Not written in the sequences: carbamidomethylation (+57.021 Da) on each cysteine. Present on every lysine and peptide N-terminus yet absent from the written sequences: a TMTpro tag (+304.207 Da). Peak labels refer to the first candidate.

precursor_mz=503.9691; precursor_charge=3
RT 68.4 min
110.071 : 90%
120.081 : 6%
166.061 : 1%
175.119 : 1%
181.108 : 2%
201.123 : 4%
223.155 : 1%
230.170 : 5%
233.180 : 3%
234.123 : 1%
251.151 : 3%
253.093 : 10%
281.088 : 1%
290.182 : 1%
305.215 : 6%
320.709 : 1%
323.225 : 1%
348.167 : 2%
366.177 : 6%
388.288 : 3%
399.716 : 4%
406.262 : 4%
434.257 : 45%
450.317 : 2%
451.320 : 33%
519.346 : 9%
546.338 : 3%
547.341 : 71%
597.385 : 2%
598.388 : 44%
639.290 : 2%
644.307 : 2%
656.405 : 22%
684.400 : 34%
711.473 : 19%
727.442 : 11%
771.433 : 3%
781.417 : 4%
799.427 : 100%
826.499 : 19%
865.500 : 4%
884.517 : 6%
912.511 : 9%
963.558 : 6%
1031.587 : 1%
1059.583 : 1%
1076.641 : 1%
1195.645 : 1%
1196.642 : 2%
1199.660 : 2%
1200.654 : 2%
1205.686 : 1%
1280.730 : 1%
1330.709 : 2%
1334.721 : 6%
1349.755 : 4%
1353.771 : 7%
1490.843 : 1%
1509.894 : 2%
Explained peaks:
y1 +K 451.320
y2 +F 598.388
y3 +L 711.473
y4 +D 826.499
y5 +H 963.558
y6 +L 1076.641
b1 +E 434.257
b2 +L 547.341
b3 +H 684.400
b4 +D 799.427
b5 +L 912.511
b6 +F 1059.583
b4-H2O 781.417
a1 406.262
a2 519.346
a3 656.405
a4 771.433
a5 884.517
a6 1031.587
parent 1509.894
int. LH-CO 223.155
int. LH 251.151
int. HD 253.093
int. LHD 366.177
immonium H 110.071
immonium F 120.081
intact tag 305.215
Top hit: ELHDLFK 99%
Modified residues: only the fixed ones
Molecular formula: C58[13C]14H114N12[15N]4O18
Precursor error: +0.4 ppm
Share of listed intensity explained: 87%
Backbone bonds with an ion: 6 of 6
From protein: Ufm1-specific protease 2 (Ufsp2, Q5XIB4)

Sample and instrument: The sample was taken from Rattus norvegicus. Conditions of this sample: material: hippocampus; time: young adult (8 weeks old at start); tmt mix: ethanol gavage and water gavage rats; fraction: 6. Digestion: trypsin. Data were collected on Q Exactive HF.